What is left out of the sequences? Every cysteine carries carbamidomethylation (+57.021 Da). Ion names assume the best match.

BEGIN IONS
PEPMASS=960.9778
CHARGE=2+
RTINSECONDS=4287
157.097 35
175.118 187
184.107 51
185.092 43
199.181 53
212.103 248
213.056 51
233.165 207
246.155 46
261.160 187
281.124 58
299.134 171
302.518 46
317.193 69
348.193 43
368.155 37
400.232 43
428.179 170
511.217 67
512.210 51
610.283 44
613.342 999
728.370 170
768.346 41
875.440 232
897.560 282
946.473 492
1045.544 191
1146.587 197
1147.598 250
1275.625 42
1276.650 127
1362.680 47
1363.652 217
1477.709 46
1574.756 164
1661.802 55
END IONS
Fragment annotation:
m/z 175.12: y1 +R
m/z 246.16: y2 +A
m/z 317.19: y3 +A
m/z 613.34: y6 +PAQ
m/z 728.37: y7 +D
m/z 875.44: y8 +F
m/z 946.47: y9 +A
m/z 1045.54: y10 +V
m/z 1146.59: y11 +T
m/z 1275.63: y12 +E
m/z 1362.68: y13 +S
m/z 261.16: b2 +FL
m/z 348.19: b3 +S
m/z 233.17: a2
m/z 157.10: internal SP-CO
m/z 184.11: internal PN-CO
m/z 185.09: internal SP
m/z 212.10: internal PN
m/z 281.12: internal SPN-H2O
m/z 299.13: internal SPN
m/z 428.18: internal PNSE
m/z 1147.60: y11 M+1
Peptide call: FLSPNSETVAFDPAQAAR
Assignment confidence: very high
PTMs: none
Formula: C85H129N23O28
Precursor error: +1.7 ppm
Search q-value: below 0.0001
Observed mass: 1919.941 Da

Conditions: organism=Microbacterium sp. The sample: strain: HG3. Peptides were generated by digestion with trypsin. Instrument for these spectra: Q Exactive HF.